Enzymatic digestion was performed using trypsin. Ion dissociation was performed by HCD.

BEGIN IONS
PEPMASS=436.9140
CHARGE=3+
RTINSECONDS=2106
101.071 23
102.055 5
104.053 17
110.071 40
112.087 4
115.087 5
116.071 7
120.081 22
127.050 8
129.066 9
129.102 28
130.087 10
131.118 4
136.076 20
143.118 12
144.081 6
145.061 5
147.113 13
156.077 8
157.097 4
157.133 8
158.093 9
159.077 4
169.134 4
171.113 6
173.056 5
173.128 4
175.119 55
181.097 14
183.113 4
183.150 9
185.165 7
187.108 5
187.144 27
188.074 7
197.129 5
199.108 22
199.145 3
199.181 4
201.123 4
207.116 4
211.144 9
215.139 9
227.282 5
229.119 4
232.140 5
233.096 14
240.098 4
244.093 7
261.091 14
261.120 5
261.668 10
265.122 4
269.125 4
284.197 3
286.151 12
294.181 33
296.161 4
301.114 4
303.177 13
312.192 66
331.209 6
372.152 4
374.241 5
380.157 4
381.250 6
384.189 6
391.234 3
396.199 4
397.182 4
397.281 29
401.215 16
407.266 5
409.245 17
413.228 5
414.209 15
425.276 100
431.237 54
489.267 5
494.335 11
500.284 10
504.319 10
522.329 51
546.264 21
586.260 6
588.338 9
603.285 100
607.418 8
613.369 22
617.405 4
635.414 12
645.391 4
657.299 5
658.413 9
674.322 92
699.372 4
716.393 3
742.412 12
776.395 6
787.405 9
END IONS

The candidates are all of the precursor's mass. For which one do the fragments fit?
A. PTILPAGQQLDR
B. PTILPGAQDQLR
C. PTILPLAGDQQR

Answer C: PTILPLAGDQQR. How many b and y ions match? 6 for A, 6 for B and 12 for C.

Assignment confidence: 0.99
Peak annotations:
ion	m/z
y5	603.285
b4	425.276
y6	674.322
b3	312.192
y1	175.119
y3	431.237
b5	522.329
b3-H2O	294.181
a4	397.281
internal-TI-CO	187.144
Q immonium	101.071
b2	199.108
y4	546.264
y3-NH3	414.209
b2-H2O	181.097
y2	303.177
b6	635.414
y2-NH3	286.151
a5	494.335
b5-H2O	504.319
internal-AG	129.066
internal-TI	215.139
y1-NH3	158.093
y7	787.405
internal-LP-CO	183.150
internal-LP	211.144
a6	607.418
internal-DQ	244.093
y5-NH3	586.260
a2	171.113
y6-NH3	657.299
internal-GD	173.056
b4-H2O	407.266
internal-TI-H2O	197.129
y3-H2O	413.228
internal-GD-CO	145.061
internal-DQQ	372.152
b6-H2O	617.405
R-NH3 immonium	112.087
internal-GDQ	301.114
y4-NH3 2+	265.122
a3	284.197